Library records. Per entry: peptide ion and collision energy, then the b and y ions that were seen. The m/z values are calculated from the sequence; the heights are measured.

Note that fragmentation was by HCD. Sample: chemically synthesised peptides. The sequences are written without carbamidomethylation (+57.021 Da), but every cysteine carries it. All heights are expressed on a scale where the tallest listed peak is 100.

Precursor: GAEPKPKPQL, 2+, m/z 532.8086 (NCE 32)
129.066 <44> b(2)
132.102 <2> y(1)
258.108 <17> b(3)
260.160 <4> y(2)
355.732 <2> y(6)^2
357.213 <68> y(3)
403.232 <6> b(8)^2
404.258 <58> y(7)^2
467.261 <3> b(9)^2
468.779 <3> y(8)^2
483.256 <1> b(5)
485.308 <4> y(4)
504.298 <2> y(9)^2
580.309 <3> b(6)
582.361 <100> y(5)
708.404 <13> b(7)
710.456 <13> y(6)
805.457 <4> b(8)
807.509 <80> y(7)
933.515 <1> b(9)
936.551 <3> y(8)

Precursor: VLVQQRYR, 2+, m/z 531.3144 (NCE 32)
175.119 <100> y(1)
213.160 <85> b(2)
312.228 <10> b(3)
338.182 <17> y(2)
375.704 <13> y(5)^2
425.238 <42> y(6)^2
481.780 <35> y(7)^2
622.342 <7> y(4)
724.446 <16> b(6)
750.401 <19> y(5)
849.469 <30> y(6)
887.510 <17> b(7)

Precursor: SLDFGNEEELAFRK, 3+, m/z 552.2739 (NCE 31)
147.113 <36> y(1)
201.123 <64> b(2)
261.163 <12> y(4)^2
316.150 <13> b(3)
511.269 <6> y(8)^2
521.319 <22> y(4)
568.291 <9> y(9)^2
596.801 <42> y(10)^2
634.404 <9> y(5)
670.336 <51> y(11)^2
727.849 <100> y(12)^2
763.446 <12> y(6)
892.489 <14> y(7)
1021.531 <7> y(8)
1192.596 <6> y(10)

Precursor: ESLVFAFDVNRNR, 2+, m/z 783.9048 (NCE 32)
175.119 <39> y(1)
217.082 <40> b(2)
289.162 <18> y(2)
330.166 <100> b(3)
387.204 <11> y(6)^2
429.234 <45> b(4)
445.263 <6> y(3)
460.738 <8> y(7)^2
496.257 <17> y(8)^2
559.306 <10> y(4)
569.791 <44> y(9)^2
576.303 <11> b(5)
619.325 <33> y(10)^2
647.340 <12> b(6)
658.374 <98> y(5)
675.867 <22> y(11)^2
719.383 <90> y(12)^2
773.401 <19> y(6)
794.408 <3> b(7)
909.435 <8> b(8)
920.470 <23> y(7)
991.507 <24> y(8)
1122.547 <47> b(10)
1138.575 <36> y(9)
1237.644 <8> y(10)
1278.648 <8> b(11)
1392.691 <19> b(12)